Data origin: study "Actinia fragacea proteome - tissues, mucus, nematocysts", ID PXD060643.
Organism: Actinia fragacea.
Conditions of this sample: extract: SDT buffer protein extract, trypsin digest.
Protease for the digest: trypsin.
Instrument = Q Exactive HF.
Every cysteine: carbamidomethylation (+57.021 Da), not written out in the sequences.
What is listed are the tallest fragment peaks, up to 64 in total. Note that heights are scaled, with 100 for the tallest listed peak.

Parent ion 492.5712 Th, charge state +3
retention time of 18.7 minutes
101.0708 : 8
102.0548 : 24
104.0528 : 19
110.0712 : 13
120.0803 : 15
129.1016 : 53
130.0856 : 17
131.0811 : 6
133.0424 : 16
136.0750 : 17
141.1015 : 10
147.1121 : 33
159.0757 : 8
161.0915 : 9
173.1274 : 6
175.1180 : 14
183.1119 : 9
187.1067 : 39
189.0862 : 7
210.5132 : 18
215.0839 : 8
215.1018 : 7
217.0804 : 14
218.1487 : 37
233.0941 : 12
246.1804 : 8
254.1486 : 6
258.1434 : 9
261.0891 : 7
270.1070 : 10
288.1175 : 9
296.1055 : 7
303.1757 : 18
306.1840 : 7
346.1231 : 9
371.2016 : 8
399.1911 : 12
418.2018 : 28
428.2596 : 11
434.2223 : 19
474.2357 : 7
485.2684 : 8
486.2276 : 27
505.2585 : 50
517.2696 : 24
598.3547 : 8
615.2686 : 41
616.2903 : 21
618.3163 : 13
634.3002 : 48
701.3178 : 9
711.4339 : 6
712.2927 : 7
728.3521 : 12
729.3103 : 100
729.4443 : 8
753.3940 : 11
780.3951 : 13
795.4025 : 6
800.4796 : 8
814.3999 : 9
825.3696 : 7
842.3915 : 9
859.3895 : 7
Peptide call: DRVDENIEASEAK
Posterior probability: 0.99
Runners-up: nothing close
Error: +1.2 ppm | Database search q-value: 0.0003 | From protein: Major antigen-like (LOC116302483, A0A6P8IMP2) | Position in protein: 2950-2962 | Order taken from the database: D1-V3, S10-E11
Matched peaks: 102.0548 E immonium, 129.1016 y1-H2O, 130.0856 y1-NH3, 131.0811 int AS-CO, 147.1121 y1, 159.0757 int AS, 187.1067 int VD-CO, 189.0862 int SE-CO, 215.1018 int VD, 217.0804 int SE, 218.1487 y2, 270.1070 int EAS-H2O, 288.1175 int EAS, 371.2016 b3, 434.2223 y4, 486.2276 b4, 505.2585 y5, 615.2686 b5, 616.2903 y6-H2O, 634.3002 y6, 701.3178 a6, 729.3103 b6, 814.3999 a7, 825.3696 b7-NH3, 842.3915 b7